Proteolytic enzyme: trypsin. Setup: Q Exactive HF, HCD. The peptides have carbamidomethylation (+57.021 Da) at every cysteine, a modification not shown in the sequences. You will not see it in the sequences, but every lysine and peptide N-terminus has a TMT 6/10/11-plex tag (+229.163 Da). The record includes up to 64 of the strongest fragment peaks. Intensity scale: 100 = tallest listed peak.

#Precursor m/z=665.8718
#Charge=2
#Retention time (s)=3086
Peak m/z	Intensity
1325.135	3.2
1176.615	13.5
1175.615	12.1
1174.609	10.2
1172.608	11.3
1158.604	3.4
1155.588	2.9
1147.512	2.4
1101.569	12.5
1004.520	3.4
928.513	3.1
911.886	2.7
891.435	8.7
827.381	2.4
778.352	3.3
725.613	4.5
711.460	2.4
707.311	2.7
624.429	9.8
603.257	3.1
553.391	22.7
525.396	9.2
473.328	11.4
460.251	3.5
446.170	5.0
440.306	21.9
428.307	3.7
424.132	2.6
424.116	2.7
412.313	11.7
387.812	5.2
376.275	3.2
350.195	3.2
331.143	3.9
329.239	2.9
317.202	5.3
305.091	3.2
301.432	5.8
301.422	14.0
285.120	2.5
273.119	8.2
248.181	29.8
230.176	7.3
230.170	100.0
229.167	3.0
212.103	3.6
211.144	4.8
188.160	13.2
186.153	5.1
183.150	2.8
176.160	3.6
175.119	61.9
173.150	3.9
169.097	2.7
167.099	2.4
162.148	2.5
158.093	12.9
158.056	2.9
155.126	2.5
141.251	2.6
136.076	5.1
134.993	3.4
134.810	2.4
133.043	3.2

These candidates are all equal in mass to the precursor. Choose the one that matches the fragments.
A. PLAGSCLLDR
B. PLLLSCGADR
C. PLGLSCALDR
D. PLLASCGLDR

D, namely PLLASCGLDR.

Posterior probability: 0.99
Fragment assignments:
mz,ion
133.043,imm C(cam)
158.093,y1-NH3
175.119,y1
230.170,cleaved tag
273.119,y2-NH3
305.091,int SCG
331.143,int CGL
412.313,a2
440.306,b2
446.170,int CGLD
460.251,y4
525.396,a3
553.391,b3
603.257,y5-NH3
624.429,b4
707.311,y6
711.460,b5
778.352,y7
891.435,y8
928.513,b7
1004.520,y9